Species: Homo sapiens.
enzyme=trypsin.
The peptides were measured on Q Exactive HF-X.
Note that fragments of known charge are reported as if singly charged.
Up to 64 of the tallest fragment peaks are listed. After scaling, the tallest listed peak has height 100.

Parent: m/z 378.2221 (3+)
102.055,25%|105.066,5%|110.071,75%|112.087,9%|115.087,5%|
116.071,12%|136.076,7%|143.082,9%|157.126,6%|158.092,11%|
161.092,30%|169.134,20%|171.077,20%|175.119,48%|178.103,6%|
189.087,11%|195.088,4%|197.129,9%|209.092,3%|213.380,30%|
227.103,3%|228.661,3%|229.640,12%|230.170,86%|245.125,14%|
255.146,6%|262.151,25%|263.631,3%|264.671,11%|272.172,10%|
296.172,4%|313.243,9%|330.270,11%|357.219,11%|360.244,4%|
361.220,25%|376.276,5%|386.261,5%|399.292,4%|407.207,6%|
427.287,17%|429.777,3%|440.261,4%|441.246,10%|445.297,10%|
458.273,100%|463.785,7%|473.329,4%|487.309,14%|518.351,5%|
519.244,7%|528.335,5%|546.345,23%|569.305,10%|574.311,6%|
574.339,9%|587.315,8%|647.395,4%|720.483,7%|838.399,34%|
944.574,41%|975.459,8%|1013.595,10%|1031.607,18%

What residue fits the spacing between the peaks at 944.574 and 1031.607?
The residue mass of serine (S) is 87.032, which matches the gap of 87.033.

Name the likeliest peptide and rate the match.
TSK[TMT6plex]EPVSR - 0.99

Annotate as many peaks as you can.
102.055 = immonium E, 112.087 = immonium R-NH3, 158.092 = y1-NH3+, 161.092 = a2+, 169.134 = internal PV-CO, 171.077 = b2-H2O+, 175.119 = y1+, 189.087 = b2+, 197.129 = internal PV, 209.092 = internal EP-H2O, 227.103 = internal EP, 229.640 = y4++, 230.170 = cleaved tag, 245.125 = y2-NH3+, 262.151 = y2+, 264.671 = b3-H2O++, 361.220 = y3+, 427.287 = internal SK[TMT6plex]-H2O, 440.261 = y4-H2O+, 441.246 = y4-NH3+, 445.297 = internal SK[TMT6plex], 458.273 = y4+, 463.785 = y6-H2O++, 487.309 = internal K[TMT6plex]E, 518.351 = a3+, 528.335 = b3-H2O+, 546.345 = b3+, 569.305 = y5-H2O+, 574.339 = internal SK[TMT6plex]E, 587.315 = y5+, 944.574 = y6+, 1013.595 = y7-H2O+, 1031.607 = y7+

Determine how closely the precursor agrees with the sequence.
Calculated m/z: 378.2223; error: -0.5 ppm.